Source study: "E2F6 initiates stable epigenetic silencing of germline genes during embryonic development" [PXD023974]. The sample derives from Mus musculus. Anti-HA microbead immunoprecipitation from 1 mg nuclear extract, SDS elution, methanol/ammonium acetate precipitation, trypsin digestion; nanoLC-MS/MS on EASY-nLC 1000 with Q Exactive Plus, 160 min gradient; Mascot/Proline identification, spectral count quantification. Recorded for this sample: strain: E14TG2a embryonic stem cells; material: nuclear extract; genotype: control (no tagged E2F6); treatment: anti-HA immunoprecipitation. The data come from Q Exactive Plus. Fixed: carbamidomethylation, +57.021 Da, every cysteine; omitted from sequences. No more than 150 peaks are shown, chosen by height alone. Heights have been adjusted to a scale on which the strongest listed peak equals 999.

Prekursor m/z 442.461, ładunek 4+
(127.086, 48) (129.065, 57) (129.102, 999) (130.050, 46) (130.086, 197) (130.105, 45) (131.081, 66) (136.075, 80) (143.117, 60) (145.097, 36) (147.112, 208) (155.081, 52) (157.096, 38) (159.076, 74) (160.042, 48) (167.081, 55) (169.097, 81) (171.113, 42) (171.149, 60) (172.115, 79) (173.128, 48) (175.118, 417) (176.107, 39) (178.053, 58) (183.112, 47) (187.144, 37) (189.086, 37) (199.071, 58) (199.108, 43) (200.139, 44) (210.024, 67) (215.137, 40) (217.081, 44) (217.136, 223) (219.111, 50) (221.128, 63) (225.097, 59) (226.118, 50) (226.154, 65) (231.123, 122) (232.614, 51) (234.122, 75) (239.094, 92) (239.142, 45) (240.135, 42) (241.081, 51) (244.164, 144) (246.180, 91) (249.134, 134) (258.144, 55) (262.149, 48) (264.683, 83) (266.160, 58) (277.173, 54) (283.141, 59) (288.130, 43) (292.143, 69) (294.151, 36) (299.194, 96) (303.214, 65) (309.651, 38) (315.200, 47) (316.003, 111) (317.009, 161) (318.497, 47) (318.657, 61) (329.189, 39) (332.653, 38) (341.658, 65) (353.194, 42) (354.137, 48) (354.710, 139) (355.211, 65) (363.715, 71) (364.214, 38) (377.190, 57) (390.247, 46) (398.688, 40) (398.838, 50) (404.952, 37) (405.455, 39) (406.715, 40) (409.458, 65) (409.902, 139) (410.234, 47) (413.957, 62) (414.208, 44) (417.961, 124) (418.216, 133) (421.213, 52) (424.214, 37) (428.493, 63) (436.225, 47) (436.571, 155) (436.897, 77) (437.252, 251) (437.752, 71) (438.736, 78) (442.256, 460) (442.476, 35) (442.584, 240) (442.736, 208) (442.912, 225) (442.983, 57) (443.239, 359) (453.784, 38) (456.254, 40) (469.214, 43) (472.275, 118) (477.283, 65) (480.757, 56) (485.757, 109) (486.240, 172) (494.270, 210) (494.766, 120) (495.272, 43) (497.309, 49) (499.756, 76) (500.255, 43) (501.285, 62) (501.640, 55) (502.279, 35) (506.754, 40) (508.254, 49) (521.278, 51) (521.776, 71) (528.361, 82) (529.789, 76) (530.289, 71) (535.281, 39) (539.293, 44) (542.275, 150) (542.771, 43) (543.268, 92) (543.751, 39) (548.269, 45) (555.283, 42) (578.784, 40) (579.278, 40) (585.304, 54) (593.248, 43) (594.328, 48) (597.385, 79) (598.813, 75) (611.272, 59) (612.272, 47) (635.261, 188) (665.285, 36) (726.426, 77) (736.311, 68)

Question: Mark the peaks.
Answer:
mz,ion
175.118,y(1)
303.214,y(2)
528.361,y(4)
264.683,y(4)++
486.240,y(7)++
543.268,y(8)++
578.784,y(9)++
266.160,b(2)
353.194,b(3)
611.272,b(5)
341.658,b(6)++
398.688,b(7)++
597.385,y(5)-H3PO4
299.194,y(5)-H3PO4++
726.426,y(6)-H3PO4
363.715,y(6)-H3PO4++
437.252,y(7)-H3PO4++
494.270,y(8)-H3PO4++
529.789,y(9)-H3PO4++
249.134,b(2)-NH3
232.614,b(4)-H2O++
665.285,b(6)-NH3
332.653,b(6)-H2O++
417.961,prec-H3PO4++++
354.137,HSE internal
364.214,y(6)-H3PO4++ M+1
418.216,prec-H3PO4++++ M+1
437.752,y(7)-H3PO4++ M+1
494.766,y(8)-H3PO4++ M+1
495.272,y(8)-H3PO4++ M+2
530.289,y(9)-H3PO4++ M+1
579.278,y(9)++ M+1
612.272,b(5) M+1

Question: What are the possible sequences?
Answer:
#1 KHSEEANFES[Phospho]PKKR (99%)

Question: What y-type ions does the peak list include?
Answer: y1, y2, y4, y7, y8 and y9.

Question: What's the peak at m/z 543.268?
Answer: m/z 543.268 is identified as y(8)++, representing the last 8 residues (NFESPKKR), charge 2+.

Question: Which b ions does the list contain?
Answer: b2, b3, b5, b6 and b7.

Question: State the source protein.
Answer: DNA-directed RNA polymerase I subunit RPA43 (Polr1f, Q78WZ7), residues 316 to 329.